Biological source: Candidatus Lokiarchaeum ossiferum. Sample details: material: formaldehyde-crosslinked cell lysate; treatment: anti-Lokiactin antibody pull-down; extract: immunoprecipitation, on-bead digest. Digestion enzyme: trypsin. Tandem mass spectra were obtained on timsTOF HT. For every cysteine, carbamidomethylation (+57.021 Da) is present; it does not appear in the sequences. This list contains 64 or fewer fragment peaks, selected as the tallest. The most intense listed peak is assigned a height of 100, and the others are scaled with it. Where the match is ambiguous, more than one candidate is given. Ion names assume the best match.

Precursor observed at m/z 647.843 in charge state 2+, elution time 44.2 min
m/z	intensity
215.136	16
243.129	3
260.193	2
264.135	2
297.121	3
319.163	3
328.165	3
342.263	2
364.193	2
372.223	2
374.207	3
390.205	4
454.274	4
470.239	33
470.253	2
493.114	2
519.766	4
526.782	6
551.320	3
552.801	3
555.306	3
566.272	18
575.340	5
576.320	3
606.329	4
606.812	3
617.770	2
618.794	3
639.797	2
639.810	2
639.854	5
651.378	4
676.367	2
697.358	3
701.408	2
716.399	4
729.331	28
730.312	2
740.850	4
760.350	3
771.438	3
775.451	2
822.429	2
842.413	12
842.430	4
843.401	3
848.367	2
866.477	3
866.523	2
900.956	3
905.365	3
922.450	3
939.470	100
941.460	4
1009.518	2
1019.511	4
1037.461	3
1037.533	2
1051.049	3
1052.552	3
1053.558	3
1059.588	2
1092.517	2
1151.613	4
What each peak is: y4 at 566.27, y5 at 729.33, y6 at 842.41, y7 at 939.47, y7 2+ at 470.24, y8 at 1052.55, y8 2+ at 526.78, y7-NH3 at 922.45, a2 at 215.14, int PLY at 374.21, y8 isotope at 1053.56
Proposed peptides: {"EIIPLYYNNR": "very high, 99%"}
Modifications: none
Theoretical neutral mass: 1293.6717 Da
Protein: glycogen phosphorylase (NEF87_001504, A0ABY6HNY2)
Residues: 515-524
Order not fixed by the main ion series: E1-I2, Y7-R10